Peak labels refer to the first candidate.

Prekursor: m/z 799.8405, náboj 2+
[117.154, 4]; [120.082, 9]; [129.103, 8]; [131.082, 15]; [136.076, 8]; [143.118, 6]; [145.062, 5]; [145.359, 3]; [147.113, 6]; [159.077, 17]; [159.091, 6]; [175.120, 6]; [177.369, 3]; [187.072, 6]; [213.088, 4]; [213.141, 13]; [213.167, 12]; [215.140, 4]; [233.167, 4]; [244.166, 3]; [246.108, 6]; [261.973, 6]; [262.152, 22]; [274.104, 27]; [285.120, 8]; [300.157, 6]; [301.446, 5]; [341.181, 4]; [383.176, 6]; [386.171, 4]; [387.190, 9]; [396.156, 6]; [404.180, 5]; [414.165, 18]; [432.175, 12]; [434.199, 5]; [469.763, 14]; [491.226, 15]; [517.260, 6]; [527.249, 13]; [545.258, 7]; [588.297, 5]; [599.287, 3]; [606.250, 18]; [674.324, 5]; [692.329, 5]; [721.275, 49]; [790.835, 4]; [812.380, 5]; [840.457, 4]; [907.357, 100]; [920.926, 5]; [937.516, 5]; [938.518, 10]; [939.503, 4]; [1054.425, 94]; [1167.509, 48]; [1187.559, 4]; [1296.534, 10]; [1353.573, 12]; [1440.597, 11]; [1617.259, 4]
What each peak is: y1 +R 175.120; y2 +S 262.152; y3 +D[+57.0215] 434.199; y4 +G 491.226; y5 +D 606.250; y6 +D 721.275; y7 +W 907.357; y8 +F 1054.425; y9 +L 1167.509; y10 +E 1296.534; y11 +G 1353.573; y12 +S 1440.597; b2 +SA 159.077; b3 +S 246.108; b5 +GE 432.175; b6 +L 545.258; b7 +F 692.329; b4-H2O 285.120; b5-H2O 414.165; b6-H2O 527.249; b7-H2O 674.324; a2 131.082; a5 404.180; a6 517.260; precursor-H2O²⁺ 790.835; int SG 145.062; int GE 187.072; int SGE 274.104; int GEL 300.157; int SGEL 387.190; immonium F 120.082; immonium W 159.091
Assignment: SASGELFWDDGD[+57.0215]SR
Confidence: 80%
Other contenders: SASGELFWDD[+57.0215]GDSR (5%)
Species: Danio rerio
Precursor neutral mass: 1597.666 Da

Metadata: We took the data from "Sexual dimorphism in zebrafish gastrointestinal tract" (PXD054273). The origin of the sample is Danio rerio. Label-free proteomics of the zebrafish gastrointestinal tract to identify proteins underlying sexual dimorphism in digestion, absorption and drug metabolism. Sample details: material: gastrointestinal tract. Enzyme: trypsin. Instrument: Q Exactive HF, HCD.